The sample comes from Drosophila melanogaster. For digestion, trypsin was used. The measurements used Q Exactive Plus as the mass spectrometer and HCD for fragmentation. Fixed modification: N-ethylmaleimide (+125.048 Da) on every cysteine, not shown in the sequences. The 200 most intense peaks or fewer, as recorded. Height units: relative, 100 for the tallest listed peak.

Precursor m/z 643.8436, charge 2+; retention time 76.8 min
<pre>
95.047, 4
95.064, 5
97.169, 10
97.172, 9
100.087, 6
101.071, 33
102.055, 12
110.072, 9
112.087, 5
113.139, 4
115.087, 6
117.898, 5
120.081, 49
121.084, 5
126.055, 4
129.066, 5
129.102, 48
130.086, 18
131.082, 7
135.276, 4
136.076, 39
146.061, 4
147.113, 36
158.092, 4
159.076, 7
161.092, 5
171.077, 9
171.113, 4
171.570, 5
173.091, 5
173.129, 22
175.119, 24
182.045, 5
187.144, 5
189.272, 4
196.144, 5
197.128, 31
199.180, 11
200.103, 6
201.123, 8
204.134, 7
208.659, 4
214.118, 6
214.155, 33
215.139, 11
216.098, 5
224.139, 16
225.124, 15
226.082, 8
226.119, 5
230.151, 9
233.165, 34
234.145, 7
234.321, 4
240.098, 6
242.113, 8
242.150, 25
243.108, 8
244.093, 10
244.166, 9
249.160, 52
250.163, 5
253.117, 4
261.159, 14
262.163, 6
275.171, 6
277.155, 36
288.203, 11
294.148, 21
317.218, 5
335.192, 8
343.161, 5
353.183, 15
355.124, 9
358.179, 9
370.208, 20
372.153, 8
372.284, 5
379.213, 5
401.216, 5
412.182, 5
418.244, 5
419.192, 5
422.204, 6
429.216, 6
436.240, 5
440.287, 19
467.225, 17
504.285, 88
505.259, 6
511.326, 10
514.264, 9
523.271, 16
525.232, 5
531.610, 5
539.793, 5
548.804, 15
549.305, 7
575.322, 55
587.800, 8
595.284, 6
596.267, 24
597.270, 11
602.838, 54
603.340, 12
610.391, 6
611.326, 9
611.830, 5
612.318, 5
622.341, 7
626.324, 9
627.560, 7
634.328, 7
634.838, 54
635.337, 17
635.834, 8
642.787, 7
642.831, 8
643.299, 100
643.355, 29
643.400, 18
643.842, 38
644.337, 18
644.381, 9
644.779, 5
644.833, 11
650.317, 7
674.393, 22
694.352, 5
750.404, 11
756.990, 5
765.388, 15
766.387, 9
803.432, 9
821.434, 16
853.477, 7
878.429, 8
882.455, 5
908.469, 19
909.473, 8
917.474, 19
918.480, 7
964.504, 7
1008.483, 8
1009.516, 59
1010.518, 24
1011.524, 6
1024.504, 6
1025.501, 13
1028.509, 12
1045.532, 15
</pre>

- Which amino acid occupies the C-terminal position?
  Lysine (K)

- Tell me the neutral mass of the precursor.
  1285.673 Da, i.e. (m/z − 1.00728) × 2.

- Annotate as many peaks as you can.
  y4 504.29
y5 575.32
precursor-H2O^2 634.84
y1-H2O 129.10
precursor^2 643.84
y1 147.11
a1 101.07
a2 214.16
b2 242.15
b5-NH3 596.27
y6 674.39
y2 294.15
b3 370.21
y8 917.47
y4-CH4SO 440.29
y1-NH3 130.09
b4-NH3 467.23
precursor-H2O^2 M+1 635.34
b2-H2O 224.14
y9^2 523.27
b3-NH3 353.18
y9 1045.53
b2-NH3 225.12
b7-H2O 765.39
Imm-E 102.06
y9-NH3 1028.51
b5-NH3 M+1 597.27
y5-CH4SO 511.33
PIM[Oxidation] internal 358.18
b7-H2O M+1 766.39
y7 803.43
y2-CH4SO 230.15
y9-H2O^2 514.26
precursor-H2O^2 M+2 635.83
QNE internal 372.15
y8-CH4SO 853.48
y8 M+1 918.48
y6-CH4SO 610.39
b5-H2O 595.28
APIM[Oxidation] internal 429.22
NEV internal 343.16
b6-H2O 694.35

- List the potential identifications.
  - QLQNEVAPIM[Oxidation]K: near certain